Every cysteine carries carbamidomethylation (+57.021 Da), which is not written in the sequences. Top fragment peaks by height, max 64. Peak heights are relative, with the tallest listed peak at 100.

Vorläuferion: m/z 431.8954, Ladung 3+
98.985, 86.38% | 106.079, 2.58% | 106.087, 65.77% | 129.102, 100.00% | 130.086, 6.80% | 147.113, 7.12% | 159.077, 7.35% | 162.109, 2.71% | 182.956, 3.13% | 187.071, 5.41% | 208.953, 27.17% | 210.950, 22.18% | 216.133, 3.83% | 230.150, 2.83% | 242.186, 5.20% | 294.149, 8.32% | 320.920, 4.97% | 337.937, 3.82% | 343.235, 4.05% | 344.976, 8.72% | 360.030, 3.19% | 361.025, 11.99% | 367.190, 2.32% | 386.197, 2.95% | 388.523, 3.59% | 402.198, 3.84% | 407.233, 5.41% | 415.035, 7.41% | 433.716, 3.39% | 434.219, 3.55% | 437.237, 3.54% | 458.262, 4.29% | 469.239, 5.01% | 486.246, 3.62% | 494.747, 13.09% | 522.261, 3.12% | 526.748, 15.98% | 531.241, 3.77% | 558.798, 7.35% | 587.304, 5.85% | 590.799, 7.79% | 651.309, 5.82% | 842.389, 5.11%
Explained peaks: y1+ +K = 147.113, y2+ +M(+15.99) = 294.149, y3+ +I = 407.233, y4+ +D = 522.261, y5+ +E = 651.309, y7++ +SK = 433.716, y8++ +A = 469.239, y9++ +D = 526.748, y10++ +K = 590.799, b2+ +LK = 242.186, y1-H2O+ = 129.102, y1-NH3+ = 130.086, y2-CH4SO+ = 230.150, y3-CH4SO+ = 343.235, y4-CH4SO+ = 458.262, y5-CH4SO+ = 587.304, y8-CH4SO++ = 437.237, y10-CH4SO++ = 558.798, y7++ 13C = 434.219
Best match: LKDASKEDIM(+15.99)K
Chance of being right: 90%
PTMs: oxidation on M10
Calculated monoisotopic mass: 1292.6646 Da
Share of listed intensity explained: 40%
Source protein: Glycerol dehydrogenase (gldA, A0ABM5LTC0)
Protein's organism: Bacillus atrophaeus
Observed mass: 1292.664 Da
Order not fixed by the main ion series: S5-K6

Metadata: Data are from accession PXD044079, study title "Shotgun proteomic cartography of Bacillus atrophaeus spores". The origin of the sample is Bacillus atrophaeus ATCC 9372. The digestion used trypsin. Instrument: Q Exactive HF.